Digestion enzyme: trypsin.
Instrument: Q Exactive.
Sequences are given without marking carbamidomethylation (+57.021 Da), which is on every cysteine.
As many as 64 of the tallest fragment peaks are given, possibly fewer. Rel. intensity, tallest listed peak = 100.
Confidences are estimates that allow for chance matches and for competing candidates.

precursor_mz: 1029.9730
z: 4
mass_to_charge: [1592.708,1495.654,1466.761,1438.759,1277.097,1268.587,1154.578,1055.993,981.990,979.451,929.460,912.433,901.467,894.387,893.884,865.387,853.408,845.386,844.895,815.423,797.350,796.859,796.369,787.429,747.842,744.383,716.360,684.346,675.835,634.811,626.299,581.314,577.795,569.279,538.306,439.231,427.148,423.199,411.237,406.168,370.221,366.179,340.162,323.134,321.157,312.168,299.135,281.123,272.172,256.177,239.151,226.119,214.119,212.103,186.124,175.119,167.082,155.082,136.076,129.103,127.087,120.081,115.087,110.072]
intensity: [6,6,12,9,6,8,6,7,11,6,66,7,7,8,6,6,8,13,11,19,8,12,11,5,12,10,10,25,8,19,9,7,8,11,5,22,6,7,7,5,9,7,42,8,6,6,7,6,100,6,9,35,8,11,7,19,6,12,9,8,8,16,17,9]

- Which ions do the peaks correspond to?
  {"y1": 175.119, "y2": 272.172, "y15^2+": 893.884, "b2": 256.177, "b3": 370.221, "b5": 581.314, "b6": 744.383, "b7": 815.423, "b8": 929.460, "b10": 1154.578, "b10^2+": 577.795, "b11^2+": 634.811, "b12^2+": 684.346, "b13": 1466.761, "y5-H3PO4": 569.279, "y6-H3PO4": 716.360, "y7-H3PO4": 853.408, "y13-H3PO4^2+": 747.842, "y14-H3PO4^2+": 796.369, "y15-H3PO4^2+": 844.895, "y20-H3PO4^2+": 1055.993, "y25-H3PO4^2+": 1277.097, "b2-NH3": 239.151, "b2-NH3^2+": 120.081, "b8-NH3": 912.433, "b11-NH3^2+": 626.299, "b12-NH3^2+": 675.835, "a8": 901.467, "a13": 1438.759, "int(GP-CO)": 127.087, "int(GP)": 155.082, "int(NV-CO)": 186.124, "int(NP)": 212.103, "int(NV)": 214.119, "int(PQ)": 226.119, "int(PSN-H2O)": 281.123, "int(PSN)": 299.135, "int(NPQ)": 340.162, "int(PGPN)": 366.179, "int(PGPNG)": 423.199, "int(PQNV)": 439.231, "immonium H": 110.072, "immonium Y": 136.076, "y15^2+ isotope": 894.387}

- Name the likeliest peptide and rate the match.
  VRNPNYANPQNVVPSNSGPGPNGPPPPNAMMHFNNS(ph)PR [99%]

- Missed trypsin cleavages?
  Yes, 1; the enzyme did not cut after R2.

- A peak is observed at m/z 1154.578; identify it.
  The peak at m/z 1154.578 is the ion b10, which here means the first 10 residues (VRNPNYANPQ), charge 1+.

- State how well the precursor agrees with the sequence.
  theoretical_mz=1029.9731; error=-0.1 ppm.